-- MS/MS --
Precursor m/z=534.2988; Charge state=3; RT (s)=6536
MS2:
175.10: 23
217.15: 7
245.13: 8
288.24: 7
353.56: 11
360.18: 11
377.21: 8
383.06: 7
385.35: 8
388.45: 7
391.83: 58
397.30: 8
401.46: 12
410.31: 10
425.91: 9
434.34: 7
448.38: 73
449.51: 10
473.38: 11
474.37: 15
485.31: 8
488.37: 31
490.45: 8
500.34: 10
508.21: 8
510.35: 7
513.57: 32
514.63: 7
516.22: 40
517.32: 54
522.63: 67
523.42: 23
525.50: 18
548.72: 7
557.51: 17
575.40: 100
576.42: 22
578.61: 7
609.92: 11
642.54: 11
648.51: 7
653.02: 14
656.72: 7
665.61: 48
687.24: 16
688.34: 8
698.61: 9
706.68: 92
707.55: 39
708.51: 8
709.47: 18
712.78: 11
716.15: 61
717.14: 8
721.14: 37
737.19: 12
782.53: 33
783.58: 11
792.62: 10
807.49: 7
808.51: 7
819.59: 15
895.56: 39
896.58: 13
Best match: [Carbamidomethyl]-ITRPEQLMSSLLR
Est. probability: 0.85
Competing matches: nothing close
Molecular formula: C68H121N21O21S
Monoisotopic mass: 1599.8767 Da
Matched intensity: 46%
Protein: 3D-(3,5/4)-trihydroxycyclohexane-1,2-dione hydrolase (iolD, P42415)
Measured neutral mass: 1599.875 Da
Peak labels: 175.10 [y1 +R]; 288.24 [y2 +L]; 401.46 [y3 +L]; 488.37 [y4 +S]; 575.40 [y5 +S]; 819.59 [y7 +LM]; 474.37 [y8^2 +Q]; 665.61 [y11^2 +RPE]; 716.15 [y12^2 +T]; 525.50 [b4]; 782.53 [b6 +EQ]; 391.83 [b6^2]; 895.56 [b7 +L]; 448.38 [b7^2]; 648.51 [b11-H2O^2]; 410.31 [y7^2 or b3-H2O]; 557.51 [b9^2 or y5-H2O]; 576.42 [y5 isotope]; 783.58 [b6 isotope]; 896.58 [b7 isotope]

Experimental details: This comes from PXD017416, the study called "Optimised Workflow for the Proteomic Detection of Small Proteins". The sample was obtained from Bacillus subtilis subsp. subtilis str. 168. Experimental condition: strain: 168 trp+; material: cells; extract: trypsin digest; method: LTQ Orbitrap Elite, CID. Proteolysis: trypsin. Fragmentation used: CID. Expect fragment mass errors of up to 0.5 m/z.